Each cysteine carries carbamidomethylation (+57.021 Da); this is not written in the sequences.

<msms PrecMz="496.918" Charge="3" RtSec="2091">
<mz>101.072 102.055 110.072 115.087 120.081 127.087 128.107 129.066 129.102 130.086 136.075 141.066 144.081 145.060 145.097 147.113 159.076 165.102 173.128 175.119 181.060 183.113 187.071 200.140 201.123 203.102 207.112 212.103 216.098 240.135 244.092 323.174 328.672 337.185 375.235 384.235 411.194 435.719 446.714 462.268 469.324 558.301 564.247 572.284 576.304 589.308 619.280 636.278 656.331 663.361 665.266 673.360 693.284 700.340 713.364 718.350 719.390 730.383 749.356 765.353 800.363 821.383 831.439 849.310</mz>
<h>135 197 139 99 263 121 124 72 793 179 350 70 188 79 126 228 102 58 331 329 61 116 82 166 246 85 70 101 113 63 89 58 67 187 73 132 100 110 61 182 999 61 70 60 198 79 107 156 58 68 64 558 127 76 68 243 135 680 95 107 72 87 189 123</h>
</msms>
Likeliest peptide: VTTGGNQTGPNSSIR - 99%
PTMs: none
Calculated mass: 1487.7328 Da
Matched intensity: 34%
Bonds covered: 8 of 14
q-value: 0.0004
Protein match: Mitochondrial antiviral-signaling protein (Mavs, Q8VCF0)
Position in protein: 372-386
Measured neutral mass: 1487.732 Da
Order not fixed by the main ion series: V1-T2, T3-Q7, S13-I14
Peak identities: 101.072 immonium Q, 173.128 a2, 175.119 y1, 183.113 b2-H2O, 201.123 b2, 216.098 internal TGG, 328.672 y6-NH3^2, 337.185 y6^2, 375.235 y3, 462.268 y4, 558.301 y5-H2O, 576.304 y5, 656.331 y6-NH3, 673.360 y6, 713.364 y7-NH3, 730.383 y7, 831.439 y8

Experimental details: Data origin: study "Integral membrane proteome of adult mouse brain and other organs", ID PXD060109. Sample from Mus musculus. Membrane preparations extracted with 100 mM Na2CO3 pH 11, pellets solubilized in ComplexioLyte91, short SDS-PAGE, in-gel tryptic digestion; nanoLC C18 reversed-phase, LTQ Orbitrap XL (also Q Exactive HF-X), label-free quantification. Experimental condition: genotype: wild type; material: bladder; extract: integral membrane fraction (carbonate-extracted); time: adult. Protein cleavage by trypsin.